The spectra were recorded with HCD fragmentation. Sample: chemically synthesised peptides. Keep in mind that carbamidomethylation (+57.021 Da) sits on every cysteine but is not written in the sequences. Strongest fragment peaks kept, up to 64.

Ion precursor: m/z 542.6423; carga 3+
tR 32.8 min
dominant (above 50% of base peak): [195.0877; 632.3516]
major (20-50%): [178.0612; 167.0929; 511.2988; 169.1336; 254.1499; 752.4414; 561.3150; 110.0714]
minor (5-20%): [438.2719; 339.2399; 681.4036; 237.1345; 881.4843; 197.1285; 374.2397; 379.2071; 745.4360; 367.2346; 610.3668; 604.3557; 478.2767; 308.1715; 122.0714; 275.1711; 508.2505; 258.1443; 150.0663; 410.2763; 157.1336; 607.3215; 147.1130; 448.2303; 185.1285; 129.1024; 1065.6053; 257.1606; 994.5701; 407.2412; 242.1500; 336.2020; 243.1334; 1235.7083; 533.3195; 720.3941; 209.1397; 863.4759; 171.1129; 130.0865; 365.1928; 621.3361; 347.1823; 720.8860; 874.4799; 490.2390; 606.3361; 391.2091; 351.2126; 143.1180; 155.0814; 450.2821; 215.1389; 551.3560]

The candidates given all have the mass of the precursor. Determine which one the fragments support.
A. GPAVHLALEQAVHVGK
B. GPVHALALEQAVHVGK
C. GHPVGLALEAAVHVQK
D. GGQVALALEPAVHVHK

Candidate C.

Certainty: firm, 99%
Marked peaks: y1 147.11, y2 275.17, y3 374.24, y4 511.30, y5 610.37, y6 681.40, y7 752.44, y8 881.48, y9 994.57, y10 1065.61, y12 1235.71, b2 195.09, b4 391.21, b5 448.23, b6 561.32, b7 632.35, b8 745.44, b9 874.48, y1-H2O 129.10, y1-NH3 130.09, y2-H2O 257.16, y2-NH3 258.14, y8-H2O 863.48, a2 167.09, a6 533.32, a7 604.36, internal GL-CO 143.12, internal LA-CO 157.13, internal PV-CO 169.13, internal GL 171.11, internal LA 185.13, internal PV 197.13, internal VH-CO 209.14, internal LE-CO 215.14, internal VH 237.13, internal GLA 242.15, internal LE 243.13, internal PVG 254.15, internal AVH 308.17, internal VHV 336.20, internal HVQ 365.19, internal PVGL 367.23, internal AAVH 379.21, internal AVHV 407.24, internal PVGLA 438.27, internal PVGLAL 551.36, imm. H 110.07